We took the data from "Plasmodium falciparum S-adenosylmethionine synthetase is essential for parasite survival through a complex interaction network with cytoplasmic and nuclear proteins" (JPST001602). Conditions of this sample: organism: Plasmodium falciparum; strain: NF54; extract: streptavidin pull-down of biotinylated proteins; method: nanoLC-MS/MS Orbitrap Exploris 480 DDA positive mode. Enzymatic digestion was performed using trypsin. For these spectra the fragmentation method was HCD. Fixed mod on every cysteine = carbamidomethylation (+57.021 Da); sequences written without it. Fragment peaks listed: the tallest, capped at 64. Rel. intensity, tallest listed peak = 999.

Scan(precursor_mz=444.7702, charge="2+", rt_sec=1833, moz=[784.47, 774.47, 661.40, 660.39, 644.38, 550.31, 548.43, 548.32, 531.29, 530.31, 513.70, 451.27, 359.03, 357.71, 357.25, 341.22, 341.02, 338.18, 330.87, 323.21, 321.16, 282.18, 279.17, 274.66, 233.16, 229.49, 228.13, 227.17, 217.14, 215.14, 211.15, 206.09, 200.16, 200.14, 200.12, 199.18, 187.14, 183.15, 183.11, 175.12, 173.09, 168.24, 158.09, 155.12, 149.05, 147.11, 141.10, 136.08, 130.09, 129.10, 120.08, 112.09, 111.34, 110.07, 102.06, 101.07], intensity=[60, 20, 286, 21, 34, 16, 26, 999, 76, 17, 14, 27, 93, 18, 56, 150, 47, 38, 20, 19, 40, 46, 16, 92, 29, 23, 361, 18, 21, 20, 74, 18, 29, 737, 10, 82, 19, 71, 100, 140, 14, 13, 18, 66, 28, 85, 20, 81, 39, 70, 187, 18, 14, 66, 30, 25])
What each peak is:
175.12 y_1 +R
338.18 y_2 +Y
451.27 y_3 +L
548.32 y_4 +P
274.66 y_4++
661.40 y_5 +I
228.13 b_2 +NL
341.22 b_3 +I
158.09 y_1-NH3
321.16 y_2-NH3
530.31 y_4-H2O
531.29 y_4-NH3
644.38 y_5-NH3
323.21 b_3-H2O
200.14 a_2
183.15 internal IP-CO
199.18 internal LI-CO
211.15 internal IP
227.17 internal LI
112.09 imm(R-NH3)
136.08 imm(Y)
Potential peptides:
- NLIPLYR [0.99]
Modified residues: none; Matched intensity: 71%; Bond coverage: 5 of 6; Order not fixed by the main ion series: N1-L2